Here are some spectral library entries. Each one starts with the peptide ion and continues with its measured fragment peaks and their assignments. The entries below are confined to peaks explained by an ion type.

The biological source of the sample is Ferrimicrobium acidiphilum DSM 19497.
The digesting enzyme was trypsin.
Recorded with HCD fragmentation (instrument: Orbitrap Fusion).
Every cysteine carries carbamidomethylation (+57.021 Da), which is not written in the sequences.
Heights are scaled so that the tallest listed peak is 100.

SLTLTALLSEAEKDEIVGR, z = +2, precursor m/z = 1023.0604
284.160 → 13 b3-18
302.171 → 12 b3
331.209 → 8 y3
569.328 → 16 b6-18
573.335 → 16 y5
587.332 → 10 b6
682.415 → 13 b7-18
688.362 → 13 y6
765.418 → 16 y14^2
816.447 → 19 y7
945.513 → 18 y8
1014.548 → 15 parent-17^2
1016.530 → 35 y9
1145.582 → 25 y10
1232.611 → 100 y11
1345.698 → 64 y12
1458.777 → 31 y13
1459.770 → 31 y13 M+1
1529.816 → 22 y14
1601.810 → 11 b15
1630.868 → 24 y15
1743.958 → 15 y16
ID confidence: 0.99

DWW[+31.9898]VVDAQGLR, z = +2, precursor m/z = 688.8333
274.119 → 25 a2
302.114 → 23 b2
492.192 → 6 a3
520.184 → 53 b3
544.324 → 21 y5
619.253 → 13 b4
659.350 → 42 y6
758.417 → 100 y7
857.486 → 51 y8
1058.520 → 15 y9-17
1075.558 → 37 y9
ID confidence: 0.90